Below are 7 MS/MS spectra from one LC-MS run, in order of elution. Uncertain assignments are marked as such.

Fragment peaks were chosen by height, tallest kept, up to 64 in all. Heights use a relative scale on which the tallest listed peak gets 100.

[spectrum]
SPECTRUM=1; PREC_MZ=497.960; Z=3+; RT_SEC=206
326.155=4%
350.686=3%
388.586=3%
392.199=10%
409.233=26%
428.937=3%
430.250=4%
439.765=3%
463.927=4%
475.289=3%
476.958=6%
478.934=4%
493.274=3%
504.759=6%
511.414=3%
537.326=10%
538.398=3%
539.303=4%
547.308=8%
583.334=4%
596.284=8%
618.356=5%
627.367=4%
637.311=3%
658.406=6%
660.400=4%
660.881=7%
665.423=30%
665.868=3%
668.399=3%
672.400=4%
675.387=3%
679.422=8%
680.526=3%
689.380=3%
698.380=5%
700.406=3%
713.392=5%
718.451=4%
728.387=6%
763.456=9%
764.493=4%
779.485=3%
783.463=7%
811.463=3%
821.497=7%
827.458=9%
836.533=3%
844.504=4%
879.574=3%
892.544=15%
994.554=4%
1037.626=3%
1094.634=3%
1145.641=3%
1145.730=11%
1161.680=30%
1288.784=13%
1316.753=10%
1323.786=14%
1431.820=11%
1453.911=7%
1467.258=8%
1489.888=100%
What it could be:
1. K[Trimethyl]SAPSTGGVKKPHR | 0.35
Explained peaks:
y3-NH3 392.20
y3 409.23
y8^2 439.77
y4 537.33
y5 665.42
b8 728.39
y6 764.49
y7 821.50
b9 827.46
y11-H2O 1145.64

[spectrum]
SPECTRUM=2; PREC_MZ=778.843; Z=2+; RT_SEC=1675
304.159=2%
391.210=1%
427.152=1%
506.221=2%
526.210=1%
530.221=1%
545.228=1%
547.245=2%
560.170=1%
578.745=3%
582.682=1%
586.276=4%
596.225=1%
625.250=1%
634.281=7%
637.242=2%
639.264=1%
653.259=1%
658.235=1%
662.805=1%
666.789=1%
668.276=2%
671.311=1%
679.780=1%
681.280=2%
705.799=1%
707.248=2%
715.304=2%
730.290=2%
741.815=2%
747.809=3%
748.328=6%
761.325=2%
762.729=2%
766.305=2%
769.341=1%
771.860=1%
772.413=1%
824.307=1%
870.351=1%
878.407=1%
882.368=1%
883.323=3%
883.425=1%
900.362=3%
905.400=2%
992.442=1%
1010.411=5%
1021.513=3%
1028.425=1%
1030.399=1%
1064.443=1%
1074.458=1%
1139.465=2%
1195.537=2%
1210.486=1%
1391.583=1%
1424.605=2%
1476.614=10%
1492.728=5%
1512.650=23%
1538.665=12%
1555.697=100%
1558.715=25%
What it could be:
1. AVTEQGAELSNEER with an aluminium ion in place of three protons (+23.958 Da); the site is not settled | 0.40
Explained peaks:
y2 304.16
y4-NH3 530.22
y4 547.25
y10^2 578.75
b6 586.28
y5 634.28
y7-H2O 882.37
y7-NH3 883.32
y7 900.36
b9-H2O 905.40
b10-H2O 992.44
y9-H2O 1010.41
y9 1028.43
y10-NH3 1139.47

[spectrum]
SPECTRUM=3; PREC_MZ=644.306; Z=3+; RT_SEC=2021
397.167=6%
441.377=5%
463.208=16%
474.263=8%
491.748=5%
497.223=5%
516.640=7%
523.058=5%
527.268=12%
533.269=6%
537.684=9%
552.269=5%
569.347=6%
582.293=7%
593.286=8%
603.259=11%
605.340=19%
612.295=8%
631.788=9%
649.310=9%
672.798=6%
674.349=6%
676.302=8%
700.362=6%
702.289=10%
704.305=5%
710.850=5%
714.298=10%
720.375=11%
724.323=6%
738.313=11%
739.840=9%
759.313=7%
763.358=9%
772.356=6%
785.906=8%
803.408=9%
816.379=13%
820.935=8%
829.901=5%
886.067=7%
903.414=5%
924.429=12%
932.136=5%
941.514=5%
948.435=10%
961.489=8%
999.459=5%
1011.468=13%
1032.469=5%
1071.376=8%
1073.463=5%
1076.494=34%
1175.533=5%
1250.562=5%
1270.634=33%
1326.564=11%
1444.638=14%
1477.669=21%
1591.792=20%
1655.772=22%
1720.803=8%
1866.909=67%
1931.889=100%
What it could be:
1. M[Oxidation]KLVM[Dioxidation]EDGKMDPVAYR | 0.10
2. M[Oxidation]KLVMEDGKM[Dioxidation]DPVAYR | 0.10
3. MKLVM[Dioxidation]EDGKM[Oxidation]DPVAYR | 0.05
The peaks do not settle the modification site.
Explained peaks under the best match:
y5 605.34
y11-H2O^2 631.79
y6 720.38
y8-H2O 961.49
b11 1326.56
y14 1655.77

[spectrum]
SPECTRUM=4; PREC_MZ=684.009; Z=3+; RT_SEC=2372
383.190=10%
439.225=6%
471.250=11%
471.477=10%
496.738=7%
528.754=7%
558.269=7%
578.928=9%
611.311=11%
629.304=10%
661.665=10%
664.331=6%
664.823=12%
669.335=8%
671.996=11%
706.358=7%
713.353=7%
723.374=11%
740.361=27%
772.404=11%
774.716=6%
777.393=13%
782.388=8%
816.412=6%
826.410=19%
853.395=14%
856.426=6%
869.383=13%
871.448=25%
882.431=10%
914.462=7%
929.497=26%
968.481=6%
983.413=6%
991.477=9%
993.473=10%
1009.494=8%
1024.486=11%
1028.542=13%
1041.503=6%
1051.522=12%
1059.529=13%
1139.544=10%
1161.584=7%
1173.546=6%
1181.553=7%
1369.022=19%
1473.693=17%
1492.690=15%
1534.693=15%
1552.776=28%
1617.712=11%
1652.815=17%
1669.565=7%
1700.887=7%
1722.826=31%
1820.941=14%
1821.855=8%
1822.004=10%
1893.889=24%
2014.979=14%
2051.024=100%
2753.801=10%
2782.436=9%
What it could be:
1. SAELNKEVSTNT[Dehydrated]AM[Oxidation]IQTSK | 0.20
2. SAELNKEVST[Dehydrated]NTAM[Oxidation]IQTSK | 0.05
The peaks do not settle the modification site.
Explained peaks under the best match:
b4-H2O 383.19
y8^2 439.23
b13^2 664.33
y6-NH3 706.36
y6 723.37
y7-NH3 777.39
y15-H2O^2 816.41
b8 871.45
y9 991.48
b10-H2O 1041.50
b10 1059.53

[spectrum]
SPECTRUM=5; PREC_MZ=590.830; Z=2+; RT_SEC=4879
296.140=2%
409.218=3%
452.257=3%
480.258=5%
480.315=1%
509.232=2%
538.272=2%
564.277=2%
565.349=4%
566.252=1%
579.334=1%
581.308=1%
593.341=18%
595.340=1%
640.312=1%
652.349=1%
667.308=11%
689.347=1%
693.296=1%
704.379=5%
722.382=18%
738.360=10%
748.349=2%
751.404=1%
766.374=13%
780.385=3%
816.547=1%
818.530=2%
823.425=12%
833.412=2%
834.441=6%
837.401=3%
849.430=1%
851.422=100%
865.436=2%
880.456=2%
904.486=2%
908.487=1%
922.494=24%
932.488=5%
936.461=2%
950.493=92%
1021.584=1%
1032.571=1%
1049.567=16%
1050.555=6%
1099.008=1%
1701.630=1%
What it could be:
1. ALTGHLEEVVL | 0.99
Explained intensity: 76%
Cleavage: one end was not made by the enzyme
Order not shown by the fragments: A1-H5
Explained peaks:
int(LTGH) 409.22
b5 480.26
int(HLEE) 509.23
a6 565.35
b6 593.34
b7-H2O 704.38
b7 722.38
a8 823.43
b8-H2O 833.41
b8 851.42
a9 922.49
b9-H2O 932.49
b9 950.49
b10 1049.57

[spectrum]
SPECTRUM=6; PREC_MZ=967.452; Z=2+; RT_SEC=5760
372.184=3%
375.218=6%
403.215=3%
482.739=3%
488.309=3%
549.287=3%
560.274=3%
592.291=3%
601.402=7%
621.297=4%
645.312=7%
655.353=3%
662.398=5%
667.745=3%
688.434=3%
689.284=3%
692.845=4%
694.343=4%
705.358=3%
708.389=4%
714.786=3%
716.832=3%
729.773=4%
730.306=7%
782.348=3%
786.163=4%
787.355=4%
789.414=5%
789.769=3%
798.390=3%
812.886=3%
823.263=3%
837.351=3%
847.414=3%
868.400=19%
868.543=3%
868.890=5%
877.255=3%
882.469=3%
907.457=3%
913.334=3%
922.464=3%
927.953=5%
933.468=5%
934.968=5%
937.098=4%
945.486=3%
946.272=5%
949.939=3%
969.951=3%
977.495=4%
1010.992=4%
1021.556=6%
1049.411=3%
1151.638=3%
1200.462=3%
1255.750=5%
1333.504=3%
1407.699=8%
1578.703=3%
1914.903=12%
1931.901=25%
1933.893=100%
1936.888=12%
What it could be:
1. M[Oxidation]QQQLDEYQELLDIK, carrying an aluminium ion in place of three protons (+23.958 Da) at an undetermined site | 0.40
Explained peaks:
y3 375.22
y4 488.31
y5 601.40
b5 645.31
y11-H2O^2 692.85
b7 913.33
y8 1021.56
b10 1333.50
p 1933.89

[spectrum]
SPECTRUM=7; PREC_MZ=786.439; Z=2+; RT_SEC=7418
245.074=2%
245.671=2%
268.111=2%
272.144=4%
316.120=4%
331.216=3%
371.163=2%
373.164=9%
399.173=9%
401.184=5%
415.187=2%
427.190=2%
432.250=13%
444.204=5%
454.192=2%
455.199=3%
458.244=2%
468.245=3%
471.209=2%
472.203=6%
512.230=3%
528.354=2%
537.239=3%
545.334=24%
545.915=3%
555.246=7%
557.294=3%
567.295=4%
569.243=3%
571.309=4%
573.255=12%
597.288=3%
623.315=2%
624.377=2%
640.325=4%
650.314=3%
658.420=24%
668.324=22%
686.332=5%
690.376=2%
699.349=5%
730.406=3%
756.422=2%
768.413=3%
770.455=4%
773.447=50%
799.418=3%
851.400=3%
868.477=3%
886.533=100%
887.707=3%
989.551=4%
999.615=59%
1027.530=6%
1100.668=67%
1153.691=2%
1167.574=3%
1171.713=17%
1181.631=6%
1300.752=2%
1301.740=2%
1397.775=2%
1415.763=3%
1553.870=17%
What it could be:
1. GVDEATIIDILTK[Formyl]R | 0.90
Explained intensity: 74%
Order not shown by the fragments: G1-V2, T12-K13
Explained peaks:
int(DE) 245.07
y3 432.25
b5-H2O 454.19
b5 472.20
y4 545.33
b6-H2O 555.25
b6 573.26
y5 658.42
b7-H2O 668.32
b7 686.33
b13-H2O^2 690.38
y6-NH3 756.42
y6 773.45
b8 799.42
y7 886.53
y8 999.62
b10 1027.53
y9 1100.67
y10-H2O 1153.69
y10 1171.71
y11 1300.75
b13 1397.78
y12 1415.76

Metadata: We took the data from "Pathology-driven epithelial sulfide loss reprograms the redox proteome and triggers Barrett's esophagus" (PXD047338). In terms of species, the sample is from Homo sapiens. Conditions of this sample: material: esophageal biopsy. Proteins were cut into peptides with trypsin. Instrument: timsTOF Pro 2.